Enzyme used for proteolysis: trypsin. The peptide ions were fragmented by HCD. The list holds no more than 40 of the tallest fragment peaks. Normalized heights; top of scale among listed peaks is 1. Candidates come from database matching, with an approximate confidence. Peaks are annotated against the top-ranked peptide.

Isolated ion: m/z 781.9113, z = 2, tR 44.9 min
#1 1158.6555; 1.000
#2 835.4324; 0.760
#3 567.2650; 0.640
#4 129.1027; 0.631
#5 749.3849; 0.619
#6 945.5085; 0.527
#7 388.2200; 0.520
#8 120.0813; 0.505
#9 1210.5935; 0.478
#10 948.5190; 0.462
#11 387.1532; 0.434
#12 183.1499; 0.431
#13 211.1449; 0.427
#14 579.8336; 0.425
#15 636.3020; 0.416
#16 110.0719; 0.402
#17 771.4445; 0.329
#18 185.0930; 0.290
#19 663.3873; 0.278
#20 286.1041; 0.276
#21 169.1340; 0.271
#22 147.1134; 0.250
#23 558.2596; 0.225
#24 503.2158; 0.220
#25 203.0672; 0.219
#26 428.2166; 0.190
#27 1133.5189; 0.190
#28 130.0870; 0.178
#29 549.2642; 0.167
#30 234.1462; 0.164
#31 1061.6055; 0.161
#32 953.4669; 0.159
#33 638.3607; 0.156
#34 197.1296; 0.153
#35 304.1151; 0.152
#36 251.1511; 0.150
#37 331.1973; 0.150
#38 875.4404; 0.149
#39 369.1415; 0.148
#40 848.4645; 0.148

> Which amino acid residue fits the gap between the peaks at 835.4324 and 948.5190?
Spacing 113.0866 -> leucine or isoleucine (L/I), residue mass 113.0841.

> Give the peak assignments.
147.11 y1 +K, 388.22 y4 +PSG, 663.39 y6 +FK, 835.43 y8 +GD, 948.52 y9 +I, 1061.61 y10 +L, 1158.66 y11 +P, 579.83 y11²⁺, 203.07 b2 +SD, 304.12 b3 +T, 129.10 y1-H2O, 130.09 y1-NH3, 286.10 b3-H2O, 387.15 b4-H2O, 183.15 internal-PL-CO, 185.09 internal-PS, 211.14 internal-PL, 120.08 immonium F

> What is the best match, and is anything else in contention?
SDTTPLIGDFKPSGK (prob. 99%)

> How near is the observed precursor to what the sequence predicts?
The m/z calculates to 781.9067, so the error is +5.9 ppm.

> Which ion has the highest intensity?
What appears at m/z 1158.6555 is y11, namely the last 11 residues (PLIGDFKPSGK), charge 1+.